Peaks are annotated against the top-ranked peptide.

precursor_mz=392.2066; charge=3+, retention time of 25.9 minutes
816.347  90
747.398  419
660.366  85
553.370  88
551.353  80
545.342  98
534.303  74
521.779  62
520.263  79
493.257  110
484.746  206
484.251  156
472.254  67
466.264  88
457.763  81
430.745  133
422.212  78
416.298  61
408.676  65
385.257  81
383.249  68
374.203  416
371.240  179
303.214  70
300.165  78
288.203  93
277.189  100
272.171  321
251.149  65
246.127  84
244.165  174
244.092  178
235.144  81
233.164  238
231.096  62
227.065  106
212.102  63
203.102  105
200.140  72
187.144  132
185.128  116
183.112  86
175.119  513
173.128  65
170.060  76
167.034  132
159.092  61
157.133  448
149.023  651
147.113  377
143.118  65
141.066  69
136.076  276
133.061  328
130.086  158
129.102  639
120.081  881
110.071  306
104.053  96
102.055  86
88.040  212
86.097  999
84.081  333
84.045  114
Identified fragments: y1 +R 175.12, y2 +K 303.21, y3 +I 416.30, y4 +E 545.34, y5 +D 660.37, y6 +S 747.40, y6^2+ 374.20, y7^2+ +I 430.75, y8^2+ +A 466.26, b2 +DQ 244.09, y3-NH3^2+ 200.14, y9-NH3^2+ 521.78, b2-NH3 227.07, a1 88.04, E-H2O immonium 84.05, K-NH3 immonium 84.08, L/I immonium 86.10, E immonium 102.06
Peptide: DQAISDEIKR
Confidence: 99%
Modifications: none | Calculated mass: 1173.5990 Da | Mass error: -0.8 ppm | Matched intensity: 34% | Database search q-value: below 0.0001 | Measured neutral mass: 1173.598 Da | Stretches of unproven order: D1-Q2

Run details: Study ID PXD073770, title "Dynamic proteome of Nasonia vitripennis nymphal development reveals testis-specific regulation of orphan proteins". Material from Nasonia vitripennis was analysed. The sample was digested using trypsin. Recorded on Q Exactive HF.